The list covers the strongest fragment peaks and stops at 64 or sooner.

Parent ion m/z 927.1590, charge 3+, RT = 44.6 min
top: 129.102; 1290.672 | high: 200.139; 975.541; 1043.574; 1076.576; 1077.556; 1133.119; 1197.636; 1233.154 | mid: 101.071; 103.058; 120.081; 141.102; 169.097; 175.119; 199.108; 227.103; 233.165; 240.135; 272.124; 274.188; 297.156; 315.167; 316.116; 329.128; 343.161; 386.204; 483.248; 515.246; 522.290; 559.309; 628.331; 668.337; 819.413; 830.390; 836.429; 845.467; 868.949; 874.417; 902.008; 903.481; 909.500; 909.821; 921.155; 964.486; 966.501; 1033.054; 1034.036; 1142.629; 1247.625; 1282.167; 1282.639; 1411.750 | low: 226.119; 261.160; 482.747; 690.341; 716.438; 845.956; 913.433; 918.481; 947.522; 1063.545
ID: AKDAELSDFIYRVEVPTELISEVR
Est. probability: 99%
Backbone bonds with an ion: 15 of 23
Protein: Transcription termination/antitermination protein NusG (nusG, B2UQY7)
Protein positions: 32-55
Order taken from the database: I10-E14, P16-T17, L19-E22
Explained peaks:
immonium F 120.081
y1 175.119
int PT 199.108
b2 200.139
int FI-CO 233.165
int FI 261.160
y2 274.188
b3-H2O 297.156
b3 315.167
int DAE 316.116
b4 386.204
b5 515.246
y9++ 522.290
b6 628.331
y6 716.438
b14++ 819.413
b8 830.390
y7 845.467
b15++ 868.949
y15++ 902.008
y23+++ 903.481
prec-H2O+++ 921.155
y16++ 975.541
y17++ 1033.054
y9 1043.574
y18++ 1076.576
y19++ 1133.119
y20++ 1197.636
y21++ 1233.154
y22++ 1290.672

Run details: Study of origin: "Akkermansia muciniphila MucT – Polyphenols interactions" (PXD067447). Taxonomy: Akkermansia muciniphila ATCC BAA-835. Conditions of this sample: strain: MucT (ATCC BAA-835); material: cells; medium: basal medium; treatment: vehicle control; time: 21 h. For digestion, trypsin was used. Fragmentation was carried out by HCD, with Orbitrap Exploris 480 as the instrument.